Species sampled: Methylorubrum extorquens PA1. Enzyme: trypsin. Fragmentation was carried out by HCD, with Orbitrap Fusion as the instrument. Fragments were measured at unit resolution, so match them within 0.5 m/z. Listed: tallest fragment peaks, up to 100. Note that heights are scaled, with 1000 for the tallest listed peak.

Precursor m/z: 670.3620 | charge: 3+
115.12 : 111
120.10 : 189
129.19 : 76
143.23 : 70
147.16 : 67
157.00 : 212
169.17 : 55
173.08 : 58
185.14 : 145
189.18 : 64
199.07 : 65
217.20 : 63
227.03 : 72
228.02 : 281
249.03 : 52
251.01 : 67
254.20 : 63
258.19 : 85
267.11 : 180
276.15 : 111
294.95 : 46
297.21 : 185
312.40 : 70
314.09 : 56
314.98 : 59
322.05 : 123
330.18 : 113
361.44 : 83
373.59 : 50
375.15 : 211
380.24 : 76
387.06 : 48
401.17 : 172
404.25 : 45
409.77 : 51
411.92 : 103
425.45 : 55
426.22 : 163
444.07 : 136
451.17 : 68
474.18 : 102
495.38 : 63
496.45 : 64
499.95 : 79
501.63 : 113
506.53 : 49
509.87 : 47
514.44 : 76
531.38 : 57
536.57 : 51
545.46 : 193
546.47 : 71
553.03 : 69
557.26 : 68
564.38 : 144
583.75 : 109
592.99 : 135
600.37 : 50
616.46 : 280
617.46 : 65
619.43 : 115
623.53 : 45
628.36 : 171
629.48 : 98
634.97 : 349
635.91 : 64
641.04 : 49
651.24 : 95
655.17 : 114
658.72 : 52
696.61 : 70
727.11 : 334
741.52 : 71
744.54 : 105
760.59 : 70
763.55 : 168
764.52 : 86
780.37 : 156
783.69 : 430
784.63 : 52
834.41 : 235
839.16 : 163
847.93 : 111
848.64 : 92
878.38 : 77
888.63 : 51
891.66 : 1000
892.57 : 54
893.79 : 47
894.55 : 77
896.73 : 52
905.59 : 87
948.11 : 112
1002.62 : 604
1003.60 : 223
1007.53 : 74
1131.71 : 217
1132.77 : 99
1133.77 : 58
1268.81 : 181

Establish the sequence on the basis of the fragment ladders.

The neutral mass calculated from the precursor m/z 670.3620 and charge 3+ is 2008.064 Da.

Beginning at water plus a proton (19.018), read the y ions from the C-terminus:
y1 147.16: +128.14 = K/Q
y2 276.15: +128.99 = E
y3 375.15: +99.00 = V
y4 474.18: +99.03 = V
y5 545.46: +71.28 = A
y6 616.46: +71.00 = A
y7 763.55: +147.09 = F
y8 834.41: +70.86 = A
y9 905.59: +71.18 = A
y10 1002.62: +97.03 = P
y11 1131.71: +129.09 = E
y12 1268.81: +137.10 = H
Going from the last y ion to the whole peptide (MH+): 740.26 = a gap, left open

Reading the b ions from the N-terminus, with a proton (1.007) as the start:
b(n) 115.12: +114.11 = perhaps N, or G + G
b(n) 228.02: +112.90 = L/I
b(n) 628.36: +400.34 = a gap, left open
b(n) 741.52: +113.16 = L/I
b(n) 1007.53: +266.01 = perhaps E + H (order unknown)

That gives <gap 114.11>L<gap 400.34>LHEPAAFAAVVE(K/Q); these steps do not settle the rest. Any L could be I.

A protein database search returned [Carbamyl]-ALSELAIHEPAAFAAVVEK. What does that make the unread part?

[Carbamyl]-A weighs 114.043, for the gap of 114.11.
SELA weighs 400.196, for the gap of 400.34.
Total: 2008.063 Da calculated, 2008.064 Da from the precursor.

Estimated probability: 85%
Assigned peaks:
115.12: b(1)
120.10: imm. F
129.19: y(1)-H2O
147.16: y(1)
228.02: b(2)
258.19: y(2)-H2O
276.15: y(2)
297.21: b(3)-H2O
375.15: y(3)
426.22: b(4)-H2O
474.18: y(4)
545.46: y(5)
546.47: y(5) isotope
553.03: b(10)²⁺
616.46: y(6)
617.46: y(6) isotope
628.36: b(6)
634.97: y(12)²⁺
727.11: y(14)²⁺
741.52: b(7)
763.55: y(7)
764.52: y(7) isotope
783.69: y(15)²⁺
834.41: y(8)
839.16: y(16)-H2O²⁺
847.93: y(16)²⁺
891.66: y(17)²⁺
905.59: y(9)
948.11: y(18)²⁺
1002.62: y(10)
1003.60: y(10) isotope
1007.53: b(9)
1131.71: y(11)
1132.77: y(11) isotope
1268.81: y(12)